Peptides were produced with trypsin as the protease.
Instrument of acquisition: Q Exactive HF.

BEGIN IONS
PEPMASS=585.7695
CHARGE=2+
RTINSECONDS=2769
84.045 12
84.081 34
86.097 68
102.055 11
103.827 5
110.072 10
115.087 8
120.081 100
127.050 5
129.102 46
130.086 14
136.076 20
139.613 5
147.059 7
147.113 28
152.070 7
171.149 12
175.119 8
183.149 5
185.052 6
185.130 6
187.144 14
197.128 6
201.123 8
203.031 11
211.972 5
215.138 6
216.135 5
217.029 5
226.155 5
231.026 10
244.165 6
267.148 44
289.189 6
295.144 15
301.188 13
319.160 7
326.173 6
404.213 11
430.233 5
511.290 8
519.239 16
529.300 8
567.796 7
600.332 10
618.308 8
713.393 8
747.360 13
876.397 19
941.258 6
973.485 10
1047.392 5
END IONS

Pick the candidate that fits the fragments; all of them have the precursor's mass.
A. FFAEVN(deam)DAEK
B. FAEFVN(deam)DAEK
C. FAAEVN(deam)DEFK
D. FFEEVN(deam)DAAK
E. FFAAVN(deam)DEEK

Candidate D: FFEEVN(deam)DAAK.

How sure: high
Ions assigned: imm. F at 120.08; y1-H2O+ at 129.10; a2+ at 267.15; imm. K-NH3 at 84.08; y1+ at 147.11; y8+ at 876.40; y5+ at 519.24; b2+ at 295.14; y1-NH3+ at 130.09; y7+ at 747.36; imm. E-H2O at 84.05; imm. E at 102.06; y4+ at 404.21; y6+ at 618.31; y2-NH3+ at 201.12; y3+ at 289.19